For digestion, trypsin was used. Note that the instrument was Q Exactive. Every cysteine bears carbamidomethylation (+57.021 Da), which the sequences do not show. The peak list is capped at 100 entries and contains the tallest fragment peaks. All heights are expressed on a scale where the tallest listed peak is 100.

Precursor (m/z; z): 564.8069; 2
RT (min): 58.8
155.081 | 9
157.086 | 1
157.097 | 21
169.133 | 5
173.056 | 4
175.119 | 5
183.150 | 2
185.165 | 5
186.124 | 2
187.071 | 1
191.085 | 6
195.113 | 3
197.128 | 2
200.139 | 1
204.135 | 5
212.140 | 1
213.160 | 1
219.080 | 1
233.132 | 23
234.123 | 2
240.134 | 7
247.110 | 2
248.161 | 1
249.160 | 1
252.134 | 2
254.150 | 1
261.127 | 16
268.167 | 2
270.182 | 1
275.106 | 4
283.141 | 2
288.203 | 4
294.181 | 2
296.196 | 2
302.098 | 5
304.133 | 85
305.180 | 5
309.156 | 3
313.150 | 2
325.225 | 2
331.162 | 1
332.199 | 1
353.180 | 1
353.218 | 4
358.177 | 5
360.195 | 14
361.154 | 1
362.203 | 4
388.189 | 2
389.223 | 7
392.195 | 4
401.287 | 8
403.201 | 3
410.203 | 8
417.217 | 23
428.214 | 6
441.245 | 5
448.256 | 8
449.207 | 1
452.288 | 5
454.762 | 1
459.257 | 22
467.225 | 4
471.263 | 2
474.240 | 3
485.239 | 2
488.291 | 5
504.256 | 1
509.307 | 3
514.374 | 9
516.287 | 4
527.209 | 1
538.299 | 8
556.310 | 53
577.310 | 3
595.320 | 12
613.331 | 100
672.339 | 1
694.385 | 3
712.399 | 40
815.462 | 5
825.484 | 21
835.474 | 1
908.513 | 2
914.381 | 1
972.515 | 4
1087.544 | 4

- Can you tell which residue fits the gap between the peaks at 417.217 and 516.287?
  Delta = 99.070; match: valine (V) (residue mass 99.068).

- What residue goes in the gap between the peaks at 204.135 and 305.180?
  Gap of 101.045 observed, consistent with residue mass 101.048 for threonine (T).

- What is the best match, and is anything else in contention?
  GVM(+15.99)LVGPPGTGK, confident, 99%

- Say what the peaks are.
  y2 (204.135), y3 (305.180), y4 (362.203), y5 (459.257), y6 (556.310), y7 (613.331), y8 (712.399), y9 (825.484), y10 (972.515), b2 (157.097), b3 (304.133), b4 (417.217), b5 (516.287), y2-H2O (186.124), y5-H2O (441.245), y6-H2O (538.299), y7-H2O (595.320), y8-H2O (694.385), b3-CH4SO (240.134), b4-CH4SO (353.218), b5-CH4SO (452.288), b6-CH4SO (509.307), a4 (389.223), a5 (488.291), internal GP (155.081), internal LV-CO (185.165), internal PP (195.113), internal LV (213.160), internal M(+15.99)L-CO (233.132), internal VM(+15.99) (247.110), internal GPP (252.134), internal VGP (254.150), internal M(+15.99)L (261.127), internal LVG (270.182), internal GPPG (309.156), internal PGTG (313.150), internal PPGT (353.180), internal VM(+15.99)L (360.195), internal PPGTG (410.203)

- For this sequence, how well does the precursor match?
  Calculated m/z 564.8077 implies an error of -1.4 ppm.

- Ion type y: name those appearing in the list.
  y2, y3, y4, y5, y6, y7, y8, y9 and y10.